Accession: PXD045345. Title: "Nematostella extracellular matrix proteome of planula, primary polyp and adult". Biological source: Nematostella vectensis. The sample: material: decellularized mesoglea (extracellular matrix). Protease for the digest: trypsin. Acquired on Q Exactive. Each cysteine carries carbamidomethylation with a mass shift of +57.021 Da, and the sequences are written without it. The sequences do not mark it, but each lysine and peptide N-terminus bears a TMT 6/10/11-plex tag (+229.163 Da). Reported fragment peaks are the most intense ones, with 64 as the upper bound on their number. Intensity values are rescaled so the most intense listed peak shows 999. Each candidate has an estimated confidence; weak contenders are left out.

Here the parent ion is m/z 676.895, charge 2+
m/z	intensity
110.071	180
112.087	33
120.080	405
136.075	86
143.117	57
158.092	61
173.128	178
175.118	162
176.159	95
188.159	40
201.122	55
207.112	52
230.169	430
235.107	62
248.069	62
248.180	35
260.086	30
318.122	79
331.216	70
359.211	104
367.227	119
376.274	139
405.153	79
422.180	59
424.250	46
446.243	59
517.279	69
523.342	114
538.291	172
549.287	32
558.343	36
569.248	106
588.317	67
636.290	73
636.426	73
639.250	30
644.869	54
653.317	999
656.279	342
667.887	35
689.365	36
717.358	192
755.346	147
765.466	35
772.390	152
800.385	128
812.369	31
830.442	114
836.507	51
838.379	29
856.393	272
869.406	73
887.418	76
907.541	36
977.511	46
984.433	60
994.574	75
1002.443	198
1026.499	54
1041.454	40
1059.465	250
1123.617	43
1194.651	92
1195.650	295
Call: ESAAEIFK
Posterior probability: 99%
Mods: only the fixed ones | Taxon: Nematostella vectensis | Neutral mass: 1351.775 Da
Peak annotations: immonium F = 120.080, whole tag = 230.169, a1 = 331.216, b1 = 359.211, y1 = 376.274, b2 = 446.243, b3 = 517.279, y2 = 523.342, b4 = 588.317, y3 = 636.426, precursor-H2O²⁺ = 667.887, a5 = 689.365, b5 = 717.358, y4 = 765.466, b6 = 830.442, y5 = 836.507, y6 = 907.541, b7 = 977.511, y7 = 994.574